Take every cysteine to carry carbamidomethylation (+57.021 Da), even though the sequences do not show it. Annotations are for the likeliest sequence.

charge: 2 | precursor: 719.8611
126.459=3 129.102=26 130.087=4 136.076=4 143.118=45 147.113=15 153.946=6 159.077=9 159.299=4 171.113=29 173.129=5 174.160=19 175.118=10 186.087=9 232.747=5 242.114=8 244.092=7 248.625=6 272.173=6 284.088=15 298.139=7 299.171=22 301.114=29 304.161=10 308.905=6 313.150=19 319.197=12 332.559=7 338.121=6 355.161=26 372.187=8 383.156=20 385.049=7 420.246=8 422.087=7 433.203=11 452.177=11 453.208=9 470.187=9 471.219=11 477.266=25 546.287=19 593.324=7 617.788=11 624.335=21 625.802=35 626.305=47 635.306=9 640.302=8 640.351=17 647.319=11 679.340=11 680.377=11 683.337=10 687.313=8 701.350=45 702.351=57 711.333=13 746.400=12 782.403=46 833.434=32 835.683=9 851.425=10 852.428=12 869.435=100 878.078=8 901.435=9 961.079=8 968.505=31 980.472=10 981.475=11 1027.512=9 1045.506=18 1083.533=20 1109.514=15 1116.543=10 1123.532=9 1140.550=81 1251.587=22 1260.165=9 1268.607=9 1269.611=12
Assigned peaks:
ion	m/z
y1	147.113
y3	319.197
y4	420.246
y5	477.266
y6	624.335
y8	782.403
y9	869.435
y10	968.505
y11	1083.533
y12	1140.550
y13	1268.607
b2	171.113
b3	299.171
b5	471.219
y1-H2O	129.102
y1-NH3	130.087
y9-H2O	851.425
y12-NH3	1123.532
y13-NH3	1251.587
y13-H2O 2+	625.802
b5-H2O	453.208
a2	143.118
int(GT)	159.077
int(QG)	186.087
int(QGD)	301.114
y13-H2O 2+ iso1	626.305
y13 iso1	1269.611
Peptide call: AVQGDVSGTFGTTAK
Probability correct: 0.99
Elemental formula: C61H99N17O23; Calculated monoisotopic mass: 1437.7100 Da; Explained intensity: 51%; Backbone bonds with an ion: 11 of 14; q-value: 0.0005; Order taken from the database: A1-V2, G8-T9, T13-A14

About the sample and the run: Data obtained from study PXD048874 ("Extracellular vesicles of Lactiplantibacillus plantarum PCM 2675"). Experimental condition: organism: Lactiplantibacillus plantarum; strain: PCM 2675; material: extracellular vesicles; medium: MRS agar. The proteins had been digested by trypsin. Tandem mass spectra were obtained on Q Exactive HF.